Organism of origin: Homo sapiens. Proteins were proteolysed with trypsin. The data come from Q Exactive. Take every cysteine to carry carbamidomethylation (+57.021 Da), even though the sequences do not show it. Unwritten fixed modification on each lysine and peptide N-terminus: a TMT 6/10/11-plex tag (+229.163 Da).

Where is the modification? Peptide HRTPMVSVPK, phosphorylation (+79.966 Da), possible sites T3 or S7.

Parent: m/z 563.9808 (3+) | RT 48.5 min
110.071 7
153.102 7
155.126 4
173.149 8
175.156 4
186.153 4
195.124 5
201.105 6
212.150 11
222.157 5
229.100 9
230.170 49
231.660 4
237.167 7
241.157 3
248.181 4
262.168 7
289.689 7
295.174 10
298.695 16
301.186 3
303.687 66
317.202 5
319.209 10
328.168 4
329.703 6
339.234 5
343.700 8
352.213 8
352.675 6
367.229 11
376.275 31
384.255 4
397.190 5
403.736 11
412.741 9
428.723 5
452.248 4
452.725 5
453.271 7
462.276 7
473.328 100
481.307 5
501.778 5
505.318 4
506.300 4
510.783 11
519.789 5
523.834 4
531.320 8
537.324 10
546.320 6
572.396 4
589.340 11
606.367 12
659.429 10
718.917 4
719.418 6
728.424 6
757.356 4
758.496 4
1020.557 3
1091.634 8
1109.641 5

The site of modification is T3; the peptide is HRT[Phospho]PMVSVPK. It is T3, and not S7, that fits b(3)++ at 352.675, y(4)+ at 659.429 and y(5)+ at 758.496.

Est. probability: 0.99
What each peak is: 110.071 [immonium H], 201.105 [int PM-CO], 229.100 [int PM], 230.170 [cleaved tag], 237.167 [y(2)++], 262.168 [b(2)++], 303.687 [b(3)-H3PO4++], 328.168 [int PMV], 339.234 [a(1)+], 352.213 [b(4)-H3PO4++], 352.675 [b(3)++], 367.229 [b(1)+], 376.275 [y(1)+], 473.328 [y(2)+], 505.318 [b(2)-H2O+], 506.300 [b(2)-NH3+], 510.783 [b(7)-H3PO4++], 531.320 [precursor-H3PO4+++], 572.396 [y(3)+], 606.367 [b(3)-H3PO4+], 659.429 [y(4)+], 758.496 [y(5)+], 1020.557 [b(7)-H3PO4+]